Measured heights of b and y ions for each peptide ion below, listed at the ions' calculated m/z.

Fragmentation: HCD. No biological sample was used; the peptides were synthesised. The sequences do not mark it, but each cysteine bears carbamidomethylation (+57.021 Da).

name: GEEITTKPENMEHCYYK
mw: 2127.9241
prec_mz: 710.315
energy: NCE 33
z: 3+
mz_array: [187.071, 316.114, 850.874, 1370.550, 685.779, 749.826, 770.329, 907.416, 633.270, 310.176, 147.113, 800.350, 899.372, 971.937, 473.239, 385.668, 1144.455, 429.198, 530.246, 1030.412, 515.710, 572.731, 828.853, 1273.498, 631.293, 1099.527, 748.838, 1359.610, 1498.645]
intensity_array: [100, 60, 50, 48, 38, 22, 17, 16, 15, 14, 13, 12, 11, 11, 8, 6, 5, 4, 4, 4, 3, 3, 3, 3, 2, 2, 1, 1, 1]
assignment: ["b2", "b3", "y13++", "y10", "y10++", "y11++", "y5", "y14++", "y4", "y2", "y1", "y12++", "y6", "y15++", "y3", "y5++", "y8", "b4", "b5", "y7", "y7++", "y8++", "b14++", "y9", "b6", "b10", "b13++", "b12", "y11"]

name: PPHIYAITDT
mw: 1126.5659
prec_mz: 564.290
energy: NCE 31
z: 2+
mz_array: [679.356, 792.440, 120.066, 235.092, 608.319, 1008.515, 445.256, 893.488, 340.182, 336.140, 447.248, 504.761, 332.172, 304.663, 396.724]
intensity_array: [100, 83, 62, 53, 30, 30, 28, 27, 23, 14, 10, 10, 7, 3, 3]
assignment: ["b6", "b7", "y1", "y2", "b5", "b9", "b4", "b8", "b6++", "y3", "b8++", "b9++", "b3", "b5++", "b7++"]

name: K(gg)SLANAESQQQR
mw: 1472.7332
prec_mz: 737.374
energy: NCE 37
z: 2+
mz_array: [1031.486, 960.449, 1144.571, 846.406, 1231.603, 646.327, 775.369, 443.261, 175.119, 330.177, 303.178, 431.236, 514.298]
intensity_array: [100, 80, 74, 59, 52, 43, 40, 21, 15, 15, 14, 10, 7]
assignment: ["y9", "y8", "y10", "y7", "y11", "y5", "y6", "b3", "y1", "b2", "y2", "y3", "b4"]

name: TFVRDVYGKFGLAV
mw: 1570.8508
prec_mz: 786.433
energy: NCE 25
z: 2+
mz_array: [727.893, 881.452, 692.375, 1066.568, 718.388, 938.473, 607.322, 635.833, 506.297, 691.414, 619.320, 1213.636, 504.293, 533.788, 953.545, 189.123, 249.123, 854.477, 634.392, 348.192, 1270.658]
intensity_array: [100, 84, 66, 43, 36, 32, 30, 29, 22, 16, 14, 14, 12, 9, 9, 8, 8, 8, 7, 5, 5]
assignment: ["b13++", "b7", "b12++", "b9", "b6", "b8", "b10++", "b11++", "y5", "y7", "b5", "b10", "b4", "b9++", "y9", "y2", "b2", "y8", "y6", "b3", "b11"]

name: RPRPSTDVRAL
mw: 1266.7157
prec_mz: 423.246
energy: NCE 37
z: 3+
mz_array: [405.714, 458.309, 556.315, 858.468, 254.161, 573.336, 674.383, 455.249, 132.102, 205.635, 761.415, 359.240, 203.139, 348.201, 410.262, 429.738, 297.677, 507.788, 909.490]
intensity_array: [100, 95, 40, 22, 20, 20, 16, 14, 10, 10, 10, 7, 6, 3, 3, 2, 1, 1, 1]
assignment: ["b7++", "y4", "y10++", "y8", "b2", "y5", "y6", "b8++", "y1", "b3++", "y7", "y3", "y2", "b6++", "b3", "y8++", "b5++", "y9++", "b8"]

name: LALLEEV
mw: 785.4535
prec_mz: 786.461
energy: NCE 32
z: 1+
mz_array: [298.213, 185.128, 411.297, 118.086, 247.129, 540.339, 376.171, 489.255, 669.382, 602.340]
intensity_array: [100, 47, 13, 10, 8, 8, 6, 4, 4, 2]
assignment: ["b3", "b2", "b4", "y1", "y2", "b5", "y3", "y4", "b6", "y5"]

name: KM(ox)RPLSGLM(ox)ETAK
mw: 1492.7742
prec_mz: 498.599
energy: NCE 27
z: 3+
mz_array: [683.347, 147.113, 450.260, 674.342, 638.823, 218.150, 588.299, 595.276, 319.198, 523.778, 609.829, 765.381, 448.240, 852.413]
intensity_array: [100, 50, 50, 50, 33, 25, 25, 25, 17, 17, 17, 17, 8, 8]
assignment: ["y12++", "y1", "b8++", "b12++", "b11++", "y2", "b10++", "y5", "y3", "b9++", "y11++", "y7", "y4", "y8"]

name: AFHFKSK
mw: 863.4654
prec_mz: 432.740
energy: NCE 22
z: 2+
mz_array: [323.687, 646.367, 509.308, 356.172, 397.221, 219.113, 234.145, 503.240, 147.113, 631.335, 362.240, 718.367, 793.436]
intensity_array: [100, 41, 30, 25, 23, 12, 8, 7, 6, 6, 5, 5, 2]
assignment: ["y5++", "y5", "y4", "b3", "y6++", "b2", "y2", "b4", "y1", "b5", "y3", "b6", "y6"]

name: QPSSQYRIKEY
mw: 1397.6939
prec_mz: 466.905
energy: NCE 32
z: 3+
mz_array: [182.081, 609.317, 587.299, 543.783, 871.467, 500.267, 436.237, 708.404, 999.526, 544.796, 439.219]
intensity_array: [100, 83, 81, 28, 28, 17, 13, 12, 12, 10, 9]
assignment: ["y1", "b10++", "y9++", "y8++", "y6", "y7++", "y6++", "y5", "y7", "b9++", "y3"]

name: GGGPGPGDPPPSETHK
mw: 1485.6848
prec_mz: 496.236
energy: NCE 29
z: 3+
mz_array: [698.347, 446.730, 398.203, 892.452, 795.400, 595.247, 581.280, 601.294, 326.146, 692.300, 269.124, 349.677, 115.050, 172.072, 385.219, 609.791, 284.172, 658.318, 514.262, 147.113, 423.199, 504.243, 1064.501, 789.353]
intensity_array: [100, 94, 34, 32, 29, 27, 18, 17, 15, 13, 6, 6, 5, 5, 5, 5, 4, 4, 3, 2, 2, 2, 2, 1]
assignment: ["y6", "y8++", "y7++", "y8", "y7", "b8", "y11++", "y5", "b5", "b9", "b4", "y6++", "b2", "b3", "y3", "y12++", "y2", "y13++", "y4", "y1", "b6", "y9++", "y10", "b10"]

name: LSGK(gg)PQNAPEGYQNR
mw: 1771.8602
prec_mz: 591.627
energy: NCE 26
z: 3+
mz_array: [863.401, 432.204, 637.305, 455.741, 910.474, 830.395, 500.283, 766.348, 786.879, 201.123, 420.222, 467.723, 725.394, 839.437, 934.438, 1273.592, 580.284, 417.220, 1048.481, 504.267, 758.369, 568.788]
intensity_array: [100, 55, 45, 21, 18, 15, 13, 11, 11, 10, 8, 8, 5, 5, 5, 5, 4, 3, 3, 2, 2, 1]
assignment: ["y7", "y7++", "y5", "b8++", "b8", "y14++", "b4", "y6", "y13++", "b2", "b7++", "y8++", "b6", "b7", "y8", "y11", "y4", "y3", "y9", "b9++", "y12++", "b10++"]